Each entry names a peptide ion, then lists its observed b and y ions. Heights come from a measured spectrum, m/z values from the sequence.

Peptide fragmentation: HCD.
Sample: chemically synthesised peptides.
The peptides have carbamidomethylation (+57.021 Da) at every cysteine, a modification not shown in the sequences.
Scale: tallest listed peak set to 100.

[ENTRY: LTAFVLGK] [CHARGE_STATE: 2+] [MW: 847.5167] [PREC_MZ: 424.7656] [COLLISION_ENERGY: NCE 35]
m/z,Int.,Ion
147.113,38,y1
204.134,61,y2
215.139,46,b2
282.181,9,y5++
317.218,95,y3
416.287,46,y4
532.313,8,b5
563.355,47,y5
634.392,100,y6
645.397,25,b6
735.440,69,y7

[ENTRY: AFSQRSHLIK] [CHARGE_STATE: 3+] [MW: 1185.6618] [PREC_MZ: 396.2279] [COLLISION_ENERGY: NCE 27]
m/z,Int.,Ion
147.113,15,y1
219.113,8,b2
255.674,1,y4++
260.197,11,y2
299.190,1,y5++
306.145,1,b3
373.281,3,y3
377.240,1,y6++
407.701,3,b7++
441.269,4,y7++
464.243,2,b8++
484.785,100,y8++
510.340,1,y4
520.785,1,b9++
558.320,39,y9++
590.305,1,b5
597.372,1,y5
677.337,1,b6
753.473,1,y6
814.395,1,b7
881.532,1,y7
927.480,1,b8
968.564,1,y8

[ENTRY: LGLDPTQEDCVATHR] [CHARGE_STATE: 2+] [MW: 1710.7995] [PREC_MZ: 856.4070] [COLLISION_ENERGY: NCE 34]
m/z,Int.,Ion
171.113,49,b2
175.119,98,y1
284.197,7,b3
312.178,31,y2
399.224,11,b4
413.226,29,y3
484.263,40,y4
583.331,11,y5
608.772,7,y10++
657.299,44,y11++
743.362,69,y6
858.389,58,y7
969.452,8,b9
987.431,67,y8
1115.490,49,y9
1216.537,40,y10
1313.590,100,y11

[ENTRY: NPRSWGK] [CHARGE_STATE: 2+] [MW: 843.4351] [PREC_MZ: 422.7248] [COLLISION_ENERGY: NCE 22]
m/z,Int.,Ion
147.113,43,y1
204.134,43,y2
349.672,4,b6++
365.703,100,y6++
368.204,6,b3
390.214,5,y3
477.246,6,y4
633.347,15,y5
641.315,54,b5
698.337,89,b6
730.399,19,y6

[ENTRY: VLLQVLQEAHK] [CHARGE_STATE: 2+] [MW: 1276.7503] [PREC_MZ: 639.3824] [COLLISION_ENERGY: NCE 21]
m/z,Int.,Ion
147.113,11,y1
213.160,42,b2
284.172,14,y2
326.244,15,b3
355.209,7,y3
454.302,22,b4
476.764,14,y8++
484.251,11,y4
533.306,100,y9++
553.371,22,b5
566.330,2,b10++
589.848,24,y10++
612.310,23,y5
666.455,10,b6
725.394,48,y6
794.513,4,b7
824.462,38,y7
923.556,4,b8
952.521,33,y8
994.593,7,b9
1065.605,26,y9
1131.652,13,b10

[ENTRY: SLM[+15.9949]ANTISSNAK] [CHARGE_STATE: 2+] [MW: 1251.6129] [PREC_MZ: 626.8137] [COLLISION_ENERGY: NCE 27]
m/z,Int.,Ion
147.113,20,y1
201.123,55,b2
218.150,8,y2
332.193,8,y3
348.159,46,b3
419.196,12,b4
506.257,70,y5
526.756,98,y10++
533.239,10,b5
583.298,19,y11++
619.341,37,y6
720.389,46,y7
834.432,71,y8
905.469,100,y9
1052.504,52,y10

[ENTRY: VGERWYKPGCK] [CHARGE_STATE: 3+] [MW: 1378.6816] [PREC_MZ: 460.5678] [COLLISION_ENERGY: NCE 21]
m/z,Int.,Ion
147.113,4,y1
157.097,7,b2
231.112,29,y4++
286.140,4,b3
295.160,4,y5++
307.143,3,y2
364.165,4,y3
376.692,1,y6++
396.195,3,b6++
442.241,2,b4
460.243,100,b7++
469.731,1,y7++
508.769,3,b8++
547.782,13,y8++
589.313,7,y5
612.303,14,y9++
628.320,5,b5
640.814,81,y10++
752.376,1,y6
791.383,41,b6
919.478,9,b7

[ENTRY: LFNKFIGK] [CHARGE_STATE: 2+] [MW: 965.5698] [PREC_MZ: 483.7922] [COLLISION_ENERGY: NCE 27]
m/z,Int.,Ion
147.113,10,y1
204.134,27,y2
261.160,24,b2
317.218,9,y3
353.716,12,y6++
375.203,5,b3
427.250,52,y7++
464.287,17,y4
503.298,14,b4
592.382,15,y5
650.366,13,b5
706.425,100,y6
763.450,13,b6
820.472,7,b7
853.493,41,y7

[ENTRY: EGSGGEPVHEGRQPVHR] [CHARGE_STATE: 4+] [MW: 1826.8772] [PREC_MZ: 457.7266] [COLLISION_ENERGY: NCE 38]
m/z,Int.,Ion
175.119,43,y1
187.071,14,b2
254.653,1,y4++
312.178,7,y2
331.125,1,b4
372.532,37,y9+++
396.733,1,y6++
405.555,5,y10+++
411.246,1,y3
425.244,30,y7++
437.906,20,y11+++
489.765,41,y8++
499.927,1,y13+++
508.299,19,y4
518.934,3,y14+++
558.294,100,y9++
607.829,35,y10++
636.358,7,y5
656.355,90,y11++
720.876,3,y12++
749.387,4,y13++
777.898,6,y14++

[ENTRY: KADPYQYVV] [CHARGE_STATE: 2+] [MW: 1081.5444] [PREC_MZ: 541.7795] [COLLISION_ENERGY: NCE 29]
m/z,Int.,Ion
118.086,23,y1
200.139,1,b2
217.155,19,y2
288.145,3,b5++
315.166,8,b3
352.174,33,b6++
380.218,2,y3
412.219,3,b4
433.706,12,b7++
483.240,3,b8++
508.277,1,y4
575.282,15,b5
703.341,85,b6
866.404,100,b7
965.473,23,b8

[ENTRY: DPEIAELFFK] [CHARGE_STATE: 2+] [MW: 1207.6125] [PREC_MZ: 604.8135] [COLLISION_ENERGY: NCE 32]
m/z,Int.,Ion
147.113,26,y1
213.087,47,b2
294.181,28,y2
342.130,96,b3
441.250,25,y3
455.214,8,b4
547.300,30,y9++
554.334,27,y4
655.293,9,b6
683.376,17,y5
754.413,100,y6
867.497,60,y7
996.540,37,y8

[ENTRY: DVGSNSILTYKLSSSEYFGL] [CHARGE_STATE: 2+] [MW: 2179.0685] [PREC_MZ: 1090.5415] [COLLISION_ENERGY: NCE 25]
m/z,Int.,Ion
132.102,6,y1
189.123,15,y2
215.103,11,b2
272.124,11,b3
336.192,100,y3
359.156,11,b4
473.199,14,b5
499.255,45,y4
560.231,27,b6
628.298,18,y5
673.315,59,b7
715.330,13,y6
733.380,5,b14++
786.399,48,b8
802.362,15,y7
841.418,51,b16++
887.447,23,b9
889.394,24,y8
922.949,69,b17++
983.494,10,y18++
996.483,56,b18++
1002.478,17,y9
1050.510,33,b10
1130.573,46,y10
1178.605,8,b11
1291.689,27,b12
1293.636,30,y11
1378.721,21,b13
1394.684,35,y12
1507.768,23,y13